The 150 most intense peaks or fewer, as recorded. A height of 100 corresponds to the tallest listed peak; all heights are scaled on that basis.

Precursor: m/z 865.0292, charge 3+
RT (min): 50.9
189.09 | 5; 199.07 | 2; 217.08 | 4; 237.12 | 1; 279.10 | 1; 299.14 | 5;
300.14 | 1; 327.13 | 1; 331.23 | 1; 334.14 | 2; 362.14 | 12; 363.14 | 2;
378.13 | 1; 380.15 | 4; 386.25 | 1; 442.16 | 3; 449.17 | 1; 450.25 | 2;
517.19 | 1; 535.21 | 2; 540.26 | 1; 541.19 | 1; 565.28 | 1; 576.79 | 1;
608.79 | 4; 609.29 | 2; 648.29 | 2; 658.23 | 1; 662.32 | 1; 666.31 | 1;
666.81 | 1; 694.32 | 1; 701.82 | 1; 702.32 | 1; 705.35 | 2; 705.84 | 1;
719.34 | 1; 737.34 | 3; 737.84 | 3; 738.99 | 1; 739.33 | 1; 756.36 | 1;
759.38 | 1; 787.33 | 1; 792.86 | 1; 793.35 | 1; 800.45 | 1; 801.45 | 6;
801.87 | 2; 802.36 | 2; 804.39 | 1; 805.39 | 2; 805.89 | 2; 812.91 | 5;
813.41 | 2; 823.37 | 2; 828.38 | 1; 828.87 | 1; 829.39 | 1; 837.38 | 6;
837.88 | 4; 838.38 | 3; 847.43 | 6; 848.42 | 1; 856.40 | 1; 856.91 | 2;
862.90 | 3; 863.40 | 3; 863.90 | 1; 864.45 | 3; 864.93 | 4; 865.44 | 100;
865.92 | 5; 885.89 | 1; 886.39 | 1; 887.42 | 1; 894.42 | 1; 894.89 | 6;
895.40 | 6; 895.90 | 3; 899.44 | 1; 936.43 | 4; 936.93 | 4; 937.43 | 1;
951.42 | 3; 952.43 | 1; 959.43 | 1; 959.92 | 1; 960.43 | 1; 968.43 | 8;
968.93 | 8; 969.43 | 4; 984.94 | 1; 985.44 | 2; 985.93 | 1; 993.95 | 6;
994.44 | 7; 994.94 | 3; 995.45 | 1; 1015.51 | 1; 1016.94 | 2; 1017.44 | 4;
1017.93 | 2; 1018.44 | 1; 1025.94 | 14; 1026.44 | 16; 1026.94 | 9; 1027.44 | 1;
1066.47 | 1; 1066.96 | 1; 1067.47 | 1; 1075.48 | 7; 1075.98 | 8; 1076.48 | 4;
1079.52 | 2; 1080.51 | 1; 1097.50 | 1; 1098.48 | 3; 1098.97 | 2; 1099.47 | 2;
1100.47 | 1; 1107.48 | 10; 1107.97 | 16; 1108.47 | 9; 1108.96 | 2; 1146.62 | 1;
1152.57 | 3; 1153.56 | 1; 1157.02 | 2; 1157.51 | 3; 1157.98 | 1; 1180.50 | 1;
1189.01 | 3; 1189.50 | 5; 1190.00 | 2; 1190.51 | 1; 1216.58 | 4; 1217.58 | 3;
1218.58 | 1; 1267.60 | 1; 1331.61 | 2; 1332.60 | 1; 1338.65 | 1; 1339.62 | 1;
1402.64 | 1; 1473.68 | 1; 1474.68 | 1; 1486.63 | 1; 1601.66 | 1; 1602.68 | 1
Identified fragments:
189.09 a2
199.07 b2-H2O
217.08 b2
279.10 int YD
299.14 int YY-CO
300.14 int YY-CO isotope
327.13 int YY
334.14 int FDA
362.14 b3-H2O
363.14 b3-H2O isotope
378.13 int DFD
380.15 b3
386.25 y3-CH4SO
442.16 int YYD
449.17 int DFDA
450.25 y3
540.26 y8++
541.19 int YDFD
565.28 y4
576.79 y9-CH4SO++
608.79 y9++
609.29 y9++ isotope
658.23 b5
666.31 y10++
666.81 y10++ isotope
694.32 y5
701.82 y11++
737.34 y12++
737.84 y12++ isotope
792.86 y13-H2O++
793.35 y13-NH3++
801.87 y13++
802.36 y13++ isotope
823.37 y6
828.38 y14-H2O++
828.87 y14-H2O++ isotope
837.38 y14++
837.88 y14++ isotope
838.38 y14++ 2nd isotope
862.90 y15-CH4SO++
863.40 y15-CH4SO++ isotope
863.90 y15-CH4SO++ 2nd isotope
885.89 y15-H2O++
886.39 y15-H2O++ isotope
887.42 y7-CH4SO
894.89 y15++
895.40 y15++ isotope
895.90 y15++ 2nd isotope
936.43 y16-CH4SO++
936.93 y16-CH4SO++ isotope
937.43 y16-CH4SO++ 2nd isotope
951.42 y7
952.43 y7 isotope
959.43 y16-H2O++
959.92 y16-H2O++ isotope
960.43 y16-H2O++ 2nd isotope
968.43 y16++
968.93 y16++ isotope
969.43 y16++ 2nd isotope
993.95 y17-CH4SO++
994.44 y17-CH4SO++ isotope
994.94 y17-CH4SO++ 2nd isotope
995.45 y17-CH4SO++ 3rd isotope
1015.51 y8-CH4SO
1016.94 y17-H2O++
1017.44 y17-NH3++
1017.93 y17-NH3++ isotope
1018.44 y17-NH3++ 2nd isotope
1025.94 y17++
1026.44 y17++ isotope
1026.94 y17++ 2nd isotope
1027.44 y17++ 3rd isotope
1075.48 y18-CH4SO++
1075.98 y18-CH4SO++ isotope
1076.48 y18-CH4SO++ 2nd isotope
1079.52 y8
1080.51 y8 isotope
1098.48 y18-H2O++
1107.48 y18++
1107.97 y18++ isotope
1108.47 y18++ 2nd isotope
1152.57 y9-CH4SO
1189.01 y19++
1216.58 y9
1217.58 y9 isotope
1218.58 y9 2nd isotope
1267.60 y10-CH4SO
1331.61 y10
1332.60 y10 isotope
1338.65 y11-CH4SO
1402.64 y11
1473.68 y12
1474.68 y12 isotope
Best candidate: DTYYDFDAEAADHKQEEDM(ox)KR
Match confidence: high
Alternative assignments: -
Formula: C109H157N29O43S
Precursor mass error: -2.0 ppm
Intensity explained: 60%
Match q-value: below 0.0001
Taxon: Homo sapiens
Precursor neutral mass: 2592.066 Da
Order not fixed by the main ion series: D1-T2, M19-R21

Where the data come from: Organism of origin: Homo sapiens. The sample: material: anti-Flag immunoprecipitate from whole-cell lysate; extract: Flag affinity pull-down, SDS-PAGE gel bands. Protease: trypsin. Spectra from Q Exactive HF, fragmentation method HCD.